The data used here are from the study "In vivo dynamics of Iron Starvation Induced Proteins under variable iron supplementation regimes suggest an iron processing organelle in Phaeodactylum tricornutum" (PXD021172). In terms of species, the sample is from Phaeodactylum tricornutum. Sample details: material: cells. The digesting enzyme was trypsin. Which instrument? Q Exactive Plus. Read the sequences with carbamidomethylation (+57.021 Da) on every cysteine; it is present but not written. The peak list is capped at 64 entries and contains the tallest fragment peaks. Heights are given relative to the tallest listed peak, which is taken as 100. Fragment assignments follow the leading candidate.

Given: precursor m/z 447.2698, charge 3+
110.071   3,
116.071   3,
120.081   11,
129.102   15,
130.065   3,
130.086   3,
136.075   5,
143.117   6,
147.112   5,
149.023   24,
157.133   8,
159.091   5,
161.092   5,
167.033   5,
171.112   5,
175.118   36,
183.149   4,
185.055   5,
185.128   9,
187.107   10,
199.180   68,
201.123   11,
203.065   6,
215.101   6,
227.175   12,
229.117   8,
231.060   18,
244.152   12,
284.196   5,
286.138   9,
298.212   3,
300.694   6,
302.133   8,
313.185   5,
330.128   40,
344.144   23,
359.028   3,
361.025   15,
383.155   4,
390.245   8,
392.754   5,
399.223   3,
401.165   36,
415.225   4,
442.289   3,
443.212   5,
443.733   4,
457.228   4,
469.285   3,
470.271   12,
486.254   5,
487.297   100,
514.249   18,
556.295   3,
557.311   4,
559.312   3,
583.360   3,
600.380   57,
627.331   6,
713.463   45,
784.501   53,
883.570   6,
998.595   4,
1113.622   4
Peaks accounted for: {"internal VA-CO": 143.117, "internal AI-CO": 157.133, "internal VA": 171.112, "y1": 175.118, "internal AI": 185.128, "internal DV-CO": 187.107, "a2": 199.180, "internal ID-CO": 201.123, "internal DD-CO": 203.065, "internal DV": 215.101, "b2": 227.175, "internal ID": 229.117, "internal DD": 231.060, "y4++": 244.152, "internal VAI": 284.196, "internal DVA": 286.138, "internal AIL": 298.212, "y5++": 300.694, "internal PSK": 313.185, "internal DDV": 330.128, "internal IDD": 344.144, "y3": 390.245, "y7++": 392.754, "internal DVAI": 399.223, "internal DDVA": 401.165, "y8++": 442.289, "internal IDDV": 443.212, "b4": 457.228, "y4-H2O": 469.285, "y4-NH3": 470.271, "y4": 487.297, "b5": 556.295, "y10++": 557.311, "y5-NH3": 583.360, "y5": 600.380, "b6": 627.331, "y6": 713.463, "y7": 784.501, "y8": 883.570, "y9": 998.595, "y10": 1113.622}
Suggested sequence: IIDDVAILPSKR [confident]
Modifications: none | Calculated monoisotopic mass: 1338.7871 Da | Precursor mass error: +0.4 ppm | Backbone bonds with an ion: 9 of 11 | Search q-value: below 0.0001 | Protein: 40S ribosomal protein S17 (PTTT1_LOCUS51607, A0A8J9X8E5) | Protein positions: 32-43 | Precursor neutral mass: 1338.788 Da